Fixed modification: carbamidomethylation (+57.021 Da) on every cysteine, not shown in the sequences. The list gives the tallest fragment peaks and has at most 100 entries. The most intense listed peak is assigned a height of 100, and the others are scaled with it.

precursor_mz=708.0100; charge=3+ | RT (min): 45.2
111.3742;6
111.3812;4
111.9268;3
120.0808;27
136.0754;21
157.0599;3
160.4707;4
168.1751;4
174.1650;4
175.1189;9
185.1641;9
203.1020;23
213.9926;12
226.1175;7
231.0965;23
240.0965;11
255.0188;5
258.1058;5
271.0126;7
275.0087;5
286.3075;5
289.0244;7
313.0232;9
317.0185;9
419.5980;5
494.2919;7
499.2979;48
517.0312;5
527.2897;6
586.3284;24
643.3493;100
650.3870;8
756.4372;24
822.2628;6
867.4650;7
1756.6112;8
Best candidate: TEFSPAAFEQEQLGSPQVR as its M+1 isotope
Confidence: very likely, 90%
Other possibilities: none
Modified residues: none; Bonds covered: 6 of 18; Source protein: Mastermind-like protein 1 (MAML1, Q92585); Order not fixed by the main ion series: T1-E2, F3-Q12, P16-V18
Peaks accounted for: 120.0808 [F immonium], 175.1189 [y1], 203.1020 [a2], 226.1175 [int. PQ], 231.0965 [b2], 240.0965 [int. EQ-H2O], 258.1058 [int. EQ], 499.2979 [y4], 586.3284 [y5], 643.3493 [y6], 756.4372 [y7], 867.4650 [y8-NH3]

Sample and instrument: Origin (species): Homo sapiens. Protease for the digest: trypsin. MS/MS fragmentation: HCD.